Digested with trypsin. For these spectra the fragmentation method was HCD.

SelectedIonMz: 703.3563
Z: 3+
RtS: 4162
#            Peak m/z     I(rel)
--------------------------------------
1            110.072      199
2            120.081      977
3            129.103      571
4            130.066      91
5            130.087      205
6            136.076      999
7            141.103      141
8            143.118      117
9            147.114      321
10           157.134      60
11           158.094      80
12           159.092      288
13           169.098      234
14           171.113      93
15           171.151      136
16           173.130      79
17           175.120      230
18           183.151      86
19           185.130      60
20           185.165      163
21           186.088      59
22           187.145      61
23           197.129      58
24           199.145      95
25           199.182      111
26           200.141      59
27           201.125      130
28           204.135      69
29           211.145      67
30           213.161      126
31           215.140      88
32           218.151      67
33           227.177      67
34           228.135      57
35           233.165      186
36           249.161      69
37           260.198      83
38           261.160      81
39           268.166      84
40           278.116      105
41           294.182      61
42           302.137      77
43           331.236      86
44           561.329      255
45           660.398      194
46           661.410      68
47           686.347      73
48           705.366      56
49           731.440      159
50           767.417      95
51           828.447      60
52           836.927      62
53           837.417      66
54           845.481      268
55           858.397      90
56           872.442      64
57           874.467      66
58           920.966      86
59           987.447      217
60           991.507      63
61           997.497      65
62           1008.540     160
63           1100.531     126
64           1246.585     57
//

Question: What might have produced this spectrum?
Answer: LKEEWGDEIYNAVTEALK (firm)

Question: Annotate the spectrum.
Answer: 147.114 y1 +K; 260.198 y2 +L; 331.236 y3 +A; 561.329 y5 +TE; 660.398 y6 +V; 731.440 y7 +A; 845.481 y8 +N; 1008.540 y9 +Y; 686.347 b5; 858.397 b7 +GD; 987.447 b8 +E; 1100.531 b9 +I; 129.103 y1-H2O; 130.087 y1-NH3; 828.447 y8-NH3; 991.507 y9-NH3; 1246.585 b10-NH3; 302.137 int TEA; 136.076 imm Y; 159.092 imm W

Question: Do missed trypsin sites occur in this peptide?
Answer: Cleavage was missed after K2, for a total of 1.

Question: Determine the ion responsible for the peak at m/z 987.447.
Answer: m/z 987.447 is labelled b8, which refers to the first 8 residues (LKEEWGDE), charge 1+.